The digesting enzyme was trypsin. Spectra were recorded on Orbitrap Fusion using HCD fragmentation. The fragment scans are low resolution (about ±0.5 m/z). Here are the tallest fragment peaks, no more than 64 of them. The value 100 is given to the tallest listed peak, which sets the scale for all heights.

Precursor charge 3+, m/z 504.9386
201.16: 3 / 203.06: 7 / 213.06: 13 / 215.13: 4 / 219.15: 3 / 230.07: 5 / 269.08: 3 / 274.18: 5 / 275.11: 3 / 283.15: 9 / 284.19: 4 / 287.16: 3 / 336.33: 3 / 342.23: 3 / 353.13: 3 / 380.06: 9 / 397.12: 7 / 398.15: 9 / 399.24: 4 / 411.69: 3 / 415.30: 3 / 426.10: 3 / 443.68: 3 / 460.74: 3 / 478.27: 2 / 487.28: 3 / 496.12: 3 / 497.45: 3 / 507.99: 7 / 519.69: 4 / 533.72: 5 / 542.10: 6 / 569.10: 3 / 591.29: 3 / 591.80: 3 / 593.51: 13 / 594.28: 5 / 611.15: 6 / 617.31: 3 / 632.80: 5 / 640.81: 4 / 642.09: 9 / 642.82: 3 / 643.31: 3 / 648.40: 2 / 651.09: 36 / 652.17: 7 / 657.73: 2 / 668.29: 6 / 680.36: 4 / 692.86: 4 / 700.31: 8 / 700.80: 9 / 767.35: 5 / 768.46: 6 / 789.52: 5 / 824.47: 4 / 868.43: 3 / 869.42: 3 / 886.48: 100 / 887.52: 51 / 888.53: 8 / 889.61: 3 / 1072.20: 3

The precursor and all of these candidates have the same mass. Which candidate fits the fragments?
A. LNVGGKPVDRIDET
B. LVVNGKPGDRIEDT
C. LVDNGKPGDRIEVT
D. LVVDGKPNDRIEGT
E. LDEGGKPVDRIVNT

C, sequence LVDNGKPGDRIEVT. The b and y ion matches total 6 for A, 5 for B, 10 for C, 3 for D and 5 for E.

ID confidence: 99%
Fragment ions: 886.48 y8; 887.52 y8 M+1; 651.09 y12++; 593.51 y11++; 213.06 b2; 700.80 y13++; 642.09 y12-H2O++; 507.99 y9++; 789.52 y7; 617.31 y5; 201.16 y2-H2O; 219.15 y2